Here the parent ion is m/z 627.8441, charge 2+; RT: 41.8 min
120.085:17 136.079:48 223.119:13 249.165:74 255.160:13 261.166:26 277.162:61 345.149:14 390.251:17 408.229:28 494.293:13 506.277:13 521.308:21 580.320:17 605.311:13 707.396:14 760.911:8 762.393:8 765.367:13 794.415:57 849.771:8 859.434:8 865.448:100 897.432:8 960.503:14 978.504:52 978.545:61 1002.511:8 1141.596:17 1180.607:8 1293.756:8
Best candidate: IYLASGELFGGK
Confidence: 0.99
Formula: C59H91N13O17
Calculated monoisotopic mass: 1253.6656 Da
Intensity explained: 74%
Bond coverage: 9 of 11
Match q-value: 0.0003
Stretches of unproven order: G10-K12
Fragment ions: 261.17 y3 | 408.23 y4 | 521.31 y5 | 707.40 y7 | 794.42 y8 | 865.45 y9 | 978.55 y10 | 1141.60 y11 | 277.16 b2 | 390.25 b3 | 605.31 b6 | 960.50 y10-H2O | 249.17 a2 | 345.15 internal-ASGE | 120.09 Imm-F | 136.08 Imm-Y

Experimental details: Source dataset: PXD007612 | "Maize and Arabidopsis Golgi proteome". Organisms in this study: Arabidopsis thaliana and Zea mays. The study compares the proteomes of ER and Golgi membranes isolated by flotation centrifugation from etiolated maize coleoptiles and young Arabidopsis leaves, focusing on cell wall synthesis enzymes. Maize Golgi membranes were further separated by free-flow electrophoresis into fractions to examine how the proteins are distributed across them. The peptides come from proteins digested with trypsin. Measurements were performed with TripleTOF 5600 as the instrument.